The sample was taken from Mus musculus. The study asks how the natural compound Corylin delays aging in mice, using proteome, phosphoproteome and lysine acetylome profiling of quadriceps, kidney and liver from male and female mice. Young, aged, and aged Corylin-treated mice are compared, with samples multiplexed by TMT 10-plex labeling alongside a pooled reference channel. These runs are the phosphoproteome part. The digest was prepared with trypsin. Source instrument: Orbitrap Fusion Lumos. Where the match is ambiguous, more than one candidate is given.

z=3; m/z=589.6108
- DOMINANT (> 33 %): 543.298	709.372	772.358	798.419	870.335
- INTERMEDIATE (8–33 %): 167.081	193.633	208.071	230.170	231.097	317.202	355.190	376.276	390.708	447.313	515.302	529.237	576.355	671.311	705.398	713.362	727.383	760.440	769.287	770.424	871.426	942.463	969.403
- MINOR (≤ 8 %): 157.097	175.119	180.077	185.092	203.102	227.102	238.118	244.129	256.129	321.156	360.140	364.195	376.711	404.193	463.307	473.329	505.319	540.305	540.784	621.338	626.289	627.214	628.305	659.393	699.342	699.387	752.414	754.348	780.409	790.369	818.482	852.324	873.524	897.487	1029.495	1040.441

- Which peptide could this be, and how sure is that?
  (+229.16)-SPEPSAVTSRDS(+79.97)PQ
Conf.: very strong
Alternatives: -

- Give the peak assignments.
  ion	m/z
int(PS-CO)	157.097
int(PS-H2O)	167.081
int(PS)	185.092
y2-NH3	227.102
whole tag	230.170
int(PSA-H2O)	238.118
y2	244.129
int(PSA)	256.129
b1	317.202
a3	515.302
b3	543.298
b10²⁺	621.338
y12-H3PO4²⁺	628.305
y6-H3PO4	671.311
a5	699.387
b5-H2O	709.372
b12-H3PO4²⁺	713.362
b5	727.383
y6	769.287
a6	770.424
y7-H3PO4	772.358
b6-H2O	780.409
b6	798.419
y7-H2O	852.324
y7	870.335
y8-H3PO4	871.426
b7	897.487
y9-H3PO4	942.463
y8	969.403
y10-H3PO4	1029.495
y9	1040.441

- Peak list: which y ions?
  y2, y6, y7, y8 and y9.

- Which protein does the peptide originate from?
  Striated muscle-specific serine/threonine-protein kinase (Speg, Q62407), residues 2196 to 2209.